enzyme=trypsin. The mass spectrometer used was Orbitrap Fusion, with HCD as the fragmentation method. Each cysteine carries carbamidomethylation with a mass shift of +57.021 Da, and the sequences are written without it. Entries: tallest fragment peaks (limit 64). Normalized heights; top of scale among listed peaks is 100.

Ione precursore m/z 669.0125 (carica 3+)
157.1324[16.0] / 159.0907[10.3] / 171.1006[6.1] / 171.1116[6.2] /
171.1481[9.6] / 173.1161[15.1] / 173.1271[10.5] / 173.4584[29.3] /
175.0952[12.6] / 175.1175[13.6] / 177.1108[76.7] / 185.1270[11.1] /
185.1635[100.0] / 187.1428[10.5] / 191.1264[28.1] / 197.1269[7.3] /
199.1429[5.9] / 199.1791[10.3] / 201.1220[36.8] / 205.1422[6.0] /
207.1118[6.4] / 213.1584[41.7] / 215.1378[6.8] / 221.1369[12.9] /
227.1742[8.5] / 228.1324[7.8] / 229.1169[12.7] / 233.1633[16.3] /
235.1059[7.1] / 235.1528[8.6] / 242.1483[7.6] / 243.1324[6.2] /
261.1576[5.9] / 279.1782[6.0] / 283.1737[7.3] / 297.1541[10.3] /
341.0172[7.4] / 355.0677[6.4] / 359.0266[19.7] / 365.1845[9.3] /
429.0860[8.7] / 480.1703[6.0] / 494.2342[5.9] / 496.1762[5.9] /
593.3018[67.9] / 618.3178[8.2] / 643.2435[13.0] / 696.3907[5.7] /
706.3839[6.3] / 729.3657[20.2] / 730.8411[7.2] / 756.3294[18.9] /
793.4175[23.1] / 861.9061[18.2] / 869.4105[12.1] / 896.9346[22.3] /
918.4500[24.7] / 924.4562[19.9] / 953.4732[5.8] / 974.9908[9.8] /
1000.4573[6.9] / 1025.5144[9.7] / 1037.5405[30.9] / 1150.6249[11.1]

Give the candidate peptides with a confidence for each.
VLFDGDAHILMSIPSSFR (prob. 99%)

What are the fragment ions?
175.12: y1, 185.16: a2, 213.16: b2, 297.15: y5²⁺, 593.30: y5, 706.38: y6, 793.42: y7, 896.93: y16²⁺, 924.46: y8, 953.47: y17²⁺, 1037.54: y9, 1150.62: y10

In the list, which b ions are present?
b2.